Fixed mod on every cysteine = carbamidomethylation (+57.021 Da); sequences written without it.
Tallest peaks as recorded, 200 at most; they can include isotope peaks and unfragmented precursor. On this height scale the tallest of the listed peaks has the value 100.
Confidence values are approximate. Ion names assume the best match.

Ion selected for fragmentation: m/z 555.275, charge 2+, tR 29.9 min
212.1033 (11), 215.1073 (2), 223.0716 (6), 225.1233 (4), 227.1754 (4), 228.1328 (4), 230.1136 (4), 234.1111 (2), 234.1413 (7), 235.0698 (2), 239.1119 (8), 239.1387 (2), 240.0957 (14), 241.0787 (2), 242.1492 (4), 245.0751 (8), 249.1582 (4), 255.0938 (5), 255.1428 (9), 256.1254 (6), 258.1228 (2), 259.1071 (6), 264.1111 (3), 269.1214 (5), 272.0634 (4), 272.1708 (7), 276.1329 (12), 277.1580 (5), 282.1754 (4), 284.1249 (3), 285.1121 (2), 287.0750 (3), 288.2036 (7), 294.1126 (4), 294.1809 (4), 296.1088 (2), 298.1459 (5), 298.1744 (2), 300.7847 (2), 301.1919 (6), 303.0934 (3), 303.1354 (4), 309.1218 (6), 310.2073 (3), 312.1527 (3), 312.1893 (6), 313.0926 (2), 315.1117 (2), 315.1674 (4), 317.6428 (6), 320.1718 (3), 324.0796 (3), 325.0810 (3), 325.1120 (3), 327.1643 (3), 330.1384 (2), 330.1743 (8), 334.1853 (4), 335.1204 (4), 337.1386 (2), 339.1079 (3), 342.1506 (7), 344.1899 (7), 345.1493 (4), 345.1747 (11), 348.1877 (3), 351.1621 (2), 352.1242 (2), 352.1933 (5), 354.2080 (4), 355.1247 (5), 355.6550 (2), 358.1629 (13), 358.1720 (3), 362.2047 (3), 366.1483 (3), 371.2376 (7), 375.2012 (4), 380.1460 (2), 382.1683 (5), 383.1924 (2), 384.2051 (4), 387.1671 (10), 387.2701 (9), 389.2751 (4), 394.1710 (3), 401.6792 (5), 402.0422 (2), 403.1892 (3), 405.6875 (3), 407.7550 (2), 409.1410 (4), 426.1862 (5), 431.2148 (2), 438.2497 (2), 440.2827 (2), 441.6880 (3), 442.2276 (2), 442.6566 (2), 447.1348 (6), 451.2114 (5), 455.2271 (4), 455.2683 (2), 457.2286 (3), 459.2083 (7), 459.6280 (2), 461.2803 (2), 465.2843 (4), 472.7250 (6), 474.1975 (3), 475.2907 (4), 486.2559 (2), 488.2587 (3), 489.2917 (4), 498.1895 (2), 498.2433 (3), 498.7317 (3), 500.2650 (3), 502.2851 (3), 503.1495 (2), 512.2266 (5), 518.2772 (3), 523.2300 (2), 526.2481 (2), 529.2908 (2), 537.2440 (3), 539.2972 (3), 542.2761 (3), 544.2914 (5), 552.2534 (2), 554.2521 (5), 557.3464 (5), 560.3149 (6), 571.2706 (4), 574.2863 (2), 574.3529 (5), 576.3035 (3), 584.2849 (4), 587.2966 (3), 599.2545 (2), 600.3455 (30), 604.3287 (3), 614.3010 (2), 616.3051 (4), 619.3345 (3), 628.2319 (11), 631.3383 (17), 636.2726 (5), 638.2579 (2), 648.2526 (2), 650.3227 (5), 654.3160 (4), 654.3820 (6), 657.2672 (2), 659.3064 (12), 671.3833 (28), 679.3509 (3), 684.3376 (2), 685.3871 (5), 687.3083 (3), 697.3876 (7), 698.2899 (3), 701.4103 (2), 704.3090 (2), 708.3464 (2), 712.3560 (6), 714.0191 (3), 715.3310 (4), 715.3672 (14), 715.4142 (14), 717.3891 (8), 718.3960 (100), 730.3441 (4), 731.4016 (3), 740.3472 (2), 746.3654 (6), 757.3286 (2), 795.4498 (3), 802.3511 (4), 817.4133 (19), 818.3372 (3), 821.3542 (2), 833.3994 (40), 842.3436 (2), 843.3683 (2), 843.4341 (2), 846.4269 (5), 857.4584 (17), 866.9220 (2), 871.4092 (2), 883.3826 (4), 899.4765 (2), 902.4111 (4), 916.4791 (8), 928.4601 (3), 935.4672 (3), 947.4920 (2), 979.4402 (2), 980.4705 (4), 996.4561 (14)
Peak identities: 833.3994 y7+; 631.3383 y5+; 996.4561 y8+; 387.2701 y3+; 288.2036 y2+; 746.3654 y6+; 277.1580 b2+; 249.1582 a2+; 498.7317 y8++; 979.4402 y8-NH3+; 614.3010 y5-NH3+
Leading candidate: IYSDEDVIR
Conf.: 0.90
Molecular formula: C48H76N12O18
Monoisotopic mass: 1108.5401 Da
Matched intensity: 10%
Bond coverage: 6 of 8
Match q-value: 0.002
Order not fixed by the main ion series: E5-D6, I8-R9

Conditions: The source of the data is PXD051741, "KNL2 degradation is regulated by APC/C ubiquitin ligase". The sample analysed here came from Arabidopsis thaliana. Enzymatic digestion was performed using trypsin. Instrument = maXis.